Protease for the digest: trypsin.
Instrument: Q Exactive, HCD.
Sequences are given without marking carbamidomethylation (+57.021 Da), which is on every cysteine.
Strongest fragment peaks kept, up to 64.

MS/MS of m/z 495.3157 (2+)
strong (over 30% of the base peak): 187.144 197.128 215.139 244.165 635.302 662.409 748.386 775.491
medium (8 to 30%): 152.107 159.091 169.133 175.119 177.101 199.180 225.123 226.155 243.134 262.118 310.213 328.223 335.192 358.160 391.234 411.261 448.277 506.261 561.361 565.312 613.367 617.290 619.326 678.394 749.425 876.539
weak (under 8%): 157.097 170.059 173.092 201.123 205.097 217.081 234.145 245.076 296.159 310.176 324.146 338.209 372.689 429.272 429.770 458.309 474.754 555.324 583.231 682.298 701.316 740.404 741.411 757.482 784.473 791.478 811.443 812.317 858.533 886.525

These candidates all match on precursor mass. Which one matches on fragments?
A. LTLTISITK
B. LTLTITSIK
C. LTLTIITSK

C fits best. The counts of b and y ions that match are 8 for A, 8 for B and 10 for C.

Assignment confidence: 99%
Marked peaks: 234.145 y2, 335.192 y3, 448.277 y4, 561.361 y5, 662.409 y6, 775.491 y7, 876.539 y8, 215.139 b2, 328.223 b3, 429.272 b4, 757.482 y7-H2O, 858.533 y8-H2O, 429.770 y8-H2O(2+), 197.128 b2-H2O, 310.213 b3-H2O, 411.261 b4-H2O, 187.144 a2